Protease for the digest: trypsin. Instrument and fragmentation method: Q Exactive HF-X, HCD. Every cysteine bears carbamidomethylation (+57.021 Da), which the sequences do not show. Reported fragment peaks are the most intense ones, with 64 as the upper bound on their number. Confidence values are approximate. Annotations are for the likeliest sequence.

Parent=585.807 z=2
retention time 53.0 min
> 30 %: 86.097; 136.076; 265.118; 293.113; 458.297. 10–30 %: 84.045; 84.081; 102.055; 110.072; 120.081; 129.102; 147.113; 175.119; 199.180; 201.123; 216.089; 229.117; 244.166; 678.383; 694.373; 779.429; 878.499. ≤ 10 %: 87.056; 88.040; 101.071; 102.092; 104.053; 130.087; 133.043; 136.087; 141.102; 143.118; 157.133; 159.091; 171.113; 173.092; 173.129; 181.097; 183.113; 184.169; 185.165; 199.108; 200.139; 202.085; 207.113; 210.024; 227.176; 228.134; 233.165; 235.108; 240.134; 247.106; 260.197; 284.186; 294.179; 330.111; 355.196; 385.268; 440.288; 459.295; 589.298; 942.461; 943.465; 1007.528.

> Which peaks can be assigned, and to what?
* 136.08 = Y immonium
* 86.10 = L/I immonium
* 265.12 = a2
* 293.11 = b2
* 458.30 = y4
* 878.50 = y8
* 129.10 = y1-H2O
* 779.43 = y7
* 147.11 = y1
* 201.12 = int. VT
* 84.08 = K-NH3 immonium
* 678.38 = y6
* 102.06 = E immonium
* 84.05 = E-H2O immonium
* 229.12 = int. EV
* 130.09 = y1-NH3
* 260.20 = y2
* 173.13 = int. VT-CO
* 183.11 = int. VT-H2O
* 171.11 = int. PT-CO
* 440.29 = y4-H2O
* 181.10 = int. PT-H2O
* 199.11 = int. PT

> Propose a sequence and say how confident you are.
YEVTGYPTIK (99%)

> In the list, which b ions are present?
b2.

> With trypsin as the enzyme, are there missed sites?
None were missed.